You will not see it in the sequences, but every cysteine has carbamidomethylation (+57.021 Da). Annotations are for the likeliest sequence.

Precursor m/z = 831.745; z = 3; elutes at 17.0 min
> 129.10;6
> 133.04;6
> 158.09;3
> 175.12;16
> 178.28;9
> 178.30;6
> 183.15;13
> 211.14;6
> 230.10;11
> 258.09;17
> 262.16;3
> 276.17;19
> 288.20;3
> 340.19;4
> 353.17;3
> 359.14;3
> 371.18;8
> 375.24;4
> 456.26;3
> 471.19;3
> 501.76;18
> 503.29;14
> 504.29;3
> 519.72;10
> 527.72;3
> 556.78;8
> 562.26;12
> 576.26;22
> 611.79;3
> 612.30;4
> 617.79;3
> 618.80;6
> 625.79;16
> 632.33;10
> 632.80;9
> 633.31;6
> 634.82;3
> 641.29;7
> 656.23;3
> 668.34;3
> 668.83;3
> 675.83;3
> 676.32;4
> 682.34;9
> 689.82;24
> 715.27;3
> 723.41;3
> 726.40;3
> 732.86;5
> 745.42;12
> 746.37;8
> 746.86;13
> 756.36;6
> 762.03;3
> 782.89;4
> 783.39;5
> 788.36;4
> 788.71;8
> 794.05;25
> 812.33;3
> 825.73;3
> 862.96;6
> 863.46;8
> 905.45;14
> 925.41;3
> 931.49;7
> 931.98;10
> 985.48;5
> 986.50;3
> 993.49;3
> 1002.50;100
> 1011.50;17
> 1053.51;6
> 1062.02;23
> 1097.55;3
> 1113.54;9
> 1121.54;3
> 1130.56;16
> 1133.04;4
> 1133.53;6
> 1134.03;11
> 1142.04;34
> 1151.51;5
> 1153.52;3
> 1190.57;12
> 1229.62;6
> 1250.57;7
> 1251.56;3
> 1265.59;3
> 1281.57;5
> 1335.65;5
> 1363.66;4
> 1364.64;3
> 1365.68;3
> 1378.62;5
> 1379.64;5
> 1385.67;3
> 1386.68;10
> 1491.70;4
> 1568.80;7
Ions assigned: 175.12 (y1 +R) | 288.20 (y2 +L) | 375.24 (y3 +S) | 503.29 (y4 +Q) | 632.33 (y5 +E) | 745.42 (y6 +L) | 905.45 (y7 +C) | 1002.50 (y8 +P) | 501.76 (y8++) | 1130.56 (y9 +Q) | 1229.62 (y10 +V) | 1568.80 (y13 +PEL) | 862.96 (y14++ +R) | 931.49 (y15++ +H) | 1011.50 (y16++ +C) | 1062.02 (y17++ +T) | 1142.04 (y18++ +C) | 1190.57 (y19++ +P) | 794.05 (y19+++) | 211.14 (b2 +LP) | 371.18 (b3 +C) | 925.41 (b7) | 1151.51 (b9 +PE) | 576.26 (b9++) | 632.80 (b10++ +L) | 1363.66 (b11 +V) | 682.34 (b11++) | 1491.70 (b12 +Q) | 746.37 (b12++) | 158.09 (y1-NH3) | 985.48 (y8-NH3) | 1113.54 (y9-NH3) | 556.78 (y9-H2O++) | 1053.51 (y17-NH3++) | 1133.04 (y18-H2O++) | 1133.53 (y18-NH3++) | 353.17 (b3-H2O) | 183.15 (a2) | 825.73 (prec-H2O+++) | 230.10 (int PC-CO) | 258.09 (int PC) | 340.19 (int PEL) | 359.14 (int PCT) | 812.33 (int PCTCHR) | 133.04 (immonium C(cam)) | 863.46 (y14++ isotope) | 1134.03 (y18-NH3++ isotope)
Sequence: LPCTCHRPELVQPCLEQSLR
Estimated confidence: 0.99
Competing matches: nothing close
Mods: only the fixed ones
Molecular formula: C104H173N33O32S3
Calculated monoisotopic mass: 2492.2087 Da
Share of listed intensity explained: 64%
Cleavages seen: 18 of 19
Source protein: Aldo-keto reductase family 1, member C-like (Akr1cl, Q3UXL1)
Location: 84-103
Protein's organism: Mus musculus
Measured neutral mass: 2492.213 Da

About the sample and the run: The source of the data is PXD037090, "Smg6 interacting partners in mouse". Source organism: Mus musculus. Sample details: material: chromatoid body from testis; genotype: Smg6 germ-cell conditional knockout (Ngn3-Cre); extract: DDX4 immunoprecipitation (chromatoid body isolation). enzyme=trypsin. MS2 spectra: HCD, acquired on LTQ Orbitrap Elite.